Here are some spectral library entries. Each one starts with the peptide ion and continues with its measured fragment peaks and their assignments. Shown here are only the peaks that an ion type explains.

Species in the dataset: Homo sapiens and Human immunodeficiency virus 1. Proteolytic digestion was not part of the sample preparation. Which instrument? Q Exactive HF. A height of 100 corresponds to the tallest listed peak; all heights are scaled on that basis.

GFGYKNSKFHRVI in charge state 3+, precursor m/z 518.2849
110.07:5 (imm. H)
120.08:43 (imm. F)
136.08:7 (imm. Y)
177.10:50 (a2)
205.10:10 (b2)
262.12:4 (b3)
387.27:6 (y3)
458.27:2 (int(KNSK))
463.23:2 (int(GYKN))
524.33:27 (y4)
671.40:36 (y5)
754.35:2 (b7)
799.49:3 (y6)
882.44:2 (b8)
886.52:6 (y7)
983.54:2 (y8-NH3)
1000.57:13 (y8)
1128.66:16 (y9)
1291.72:9 (y10)
1322.67:3 (b11)
1348.74:100 (y11)
1495.81:19 (y12)
1552.83:59 (precursor)
Assignment confidence: firm

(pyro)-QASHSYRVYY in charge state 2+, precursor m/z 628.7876
101.07:3 (imm. Q)
110.07:9 (imm. H)
136.08:18 (imm. Y)
182.08:7 (y1)
345.14:5 (y2)
379.17:10 (a4)
407.17:9 (b4)
466.20:2 (a5)
494.20:5 (b5)
537.75:2 (y8++)
544.26:2 (int(HSYR))
600.32:2 (y4)
763.37:9 (y5)
813.36:18 (b7)
850.41:20 (y6)
884.43:8 (a8)
895.40:2 (b8-NH3)
912.43:23 (b8)
969.46:6 (y7-H2O)
987.46:11 (y7)
1047.50:18 (a9)
1056.49:3 (y8-H2O)
1075.49:29 (b9)
1256.57:100 (precursor)
Assignment confidence: firm